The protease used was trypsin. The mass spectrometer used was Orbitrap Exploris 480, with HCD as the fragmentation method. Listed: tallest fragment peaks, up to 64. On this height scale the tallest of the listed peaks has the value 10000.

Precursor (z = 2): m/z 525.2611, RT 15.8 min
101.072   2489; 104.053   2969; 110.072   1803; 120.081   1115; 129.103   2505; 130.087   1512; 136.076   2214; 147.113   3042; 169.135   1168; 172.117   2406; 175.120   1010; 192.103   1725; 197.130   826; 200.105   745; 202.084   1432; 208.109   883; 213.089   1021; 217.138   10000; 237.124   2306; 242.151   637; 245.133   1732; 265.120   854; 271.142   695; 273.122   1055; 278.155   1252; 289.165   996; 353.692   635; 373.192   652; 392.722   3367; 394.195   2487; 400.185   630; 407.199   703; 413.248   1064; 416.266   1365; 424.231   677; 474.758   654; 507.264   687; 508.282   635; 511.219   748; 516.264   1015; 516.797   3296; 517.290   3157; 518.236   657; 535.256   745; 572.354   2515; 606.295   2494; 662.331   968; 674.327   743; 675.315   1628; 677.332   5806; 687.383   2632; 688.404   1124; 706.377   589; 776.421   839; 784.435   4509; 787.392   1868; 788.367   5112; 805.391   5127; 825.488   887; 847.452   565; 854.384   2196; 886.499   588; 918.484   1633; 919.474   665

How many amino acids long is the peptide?
Peptide length = 9 residues.

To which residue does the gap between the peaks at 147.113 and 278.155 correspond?
A residue mass of 131.040, that of methionine (M), matches the observed gap of 131.042.

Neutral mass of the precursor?
Using (m/z − 1.00728) × 2, the mass is 1048.508 Da.

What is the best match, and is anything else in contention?
MLQAAQEMK (0.99)

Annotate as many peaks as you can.
imm Q	101.072
imm M	104.053
y1-H2O	129.103
y1-NH3	130.087
y1	147.113
int(QA)	200.105
a2	217.138
int(LQ)	242.151
b2	245.133
int(QAA)	271.142
y2	278.155
b3	373.192
y7-H2O 2+	394.195
int(AAQE)	400.185
y3	407.199
y4-NH3	518.236
y4	535.256
y5	606.295
y6	677.332
y7-NH3	788.367
y7	805.391
y8	918.484